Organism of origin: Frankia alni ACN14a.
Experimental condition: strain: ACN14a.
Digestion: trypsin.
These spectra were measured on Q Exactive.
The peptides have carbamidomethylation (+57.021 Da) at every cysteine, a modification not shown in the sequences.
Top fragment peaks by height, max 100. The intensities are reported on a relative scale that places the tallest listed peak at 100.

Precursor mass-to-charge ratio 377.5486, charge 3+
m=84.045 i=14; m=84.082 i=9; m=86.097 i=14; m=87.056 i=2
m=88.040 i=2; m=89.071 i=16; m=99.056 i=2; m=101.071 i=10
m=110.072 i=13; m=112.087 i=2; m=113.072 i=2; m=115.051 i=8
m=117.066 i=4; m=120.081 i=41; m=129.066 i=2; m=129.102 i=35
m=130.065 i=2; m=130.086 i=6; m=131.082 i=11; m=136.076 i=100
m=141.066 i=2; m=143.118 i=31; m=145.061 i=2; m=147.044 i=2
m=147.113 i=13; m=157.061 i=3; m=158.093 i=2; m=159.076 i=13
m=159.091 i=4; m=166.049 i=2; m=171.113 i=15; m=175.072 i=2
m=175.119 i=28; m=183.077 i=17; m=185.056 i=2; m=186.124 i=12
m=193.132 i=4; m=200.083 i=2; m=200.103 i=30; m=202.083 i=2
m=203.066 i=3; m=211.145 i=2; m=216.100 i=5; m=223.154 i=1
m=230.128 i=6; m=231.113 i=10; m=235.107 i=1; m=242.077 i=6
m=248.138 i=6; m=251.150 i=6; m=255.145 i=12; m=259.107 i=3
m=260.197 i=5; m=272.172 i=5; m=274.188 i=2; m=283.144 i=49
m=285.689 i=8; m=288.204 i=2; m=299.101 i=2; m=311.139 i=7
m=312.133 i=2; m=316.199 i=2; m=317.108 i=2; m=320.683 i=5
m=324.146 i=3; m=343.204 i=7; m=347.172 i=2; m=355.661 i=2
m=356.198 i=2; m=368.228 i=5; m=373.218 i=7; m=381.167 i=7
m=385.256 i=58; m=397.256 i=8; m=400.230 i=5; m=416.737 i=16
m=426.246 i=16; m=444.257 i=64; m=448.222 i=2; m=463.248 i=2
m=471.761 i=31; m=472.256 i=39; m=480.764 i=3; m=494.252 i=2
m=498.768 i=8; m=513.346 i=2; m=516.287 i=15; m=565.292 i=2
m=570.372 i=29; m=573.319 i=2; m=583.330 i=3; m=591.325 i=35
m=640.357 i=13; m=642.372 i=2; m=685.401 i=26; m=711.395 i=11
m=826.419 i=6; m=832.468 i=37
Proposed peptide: VAQFDGKPLR (near certain, 99%)
Error: -0.4 ppm; Explained intensity: 42%; From protein: Chaperone protein HtpG (htpG, Q0RIP0); Residues: 486-495; Organism: Frankia alni; Neutral mass: 1129.624 Da
Labelled peaks: y1 = 175.119; y2 = 288.204; y3 = 385.256; y3++ = 193.132; y4 = 513.346; y5 = 570.372; y5++ = 285.689; y6 = 685.401; y6++ = 343.204; y7 = 832.468; y7++ = 416.737; y8++ = 480.764; y9++ = 516.287; b2 = 171.113; y1-NH3 = 158.093; y3-NH3 = 368.228; y8-H2O++ = 471.761; y8-NH3++ = 472.256; b8-NH3 = 826.419; a2 = 143.118; internal AQF = 347.172; internal FDGK = 448.222; immonium Q-NH3 = 84.045; immonium K-NH3 = 84.082; immonium L/I = 86.097; immonium D = 88.040; immonium Q = 101.071; immonium R-NH3 = 112.087; immonium F = 120.081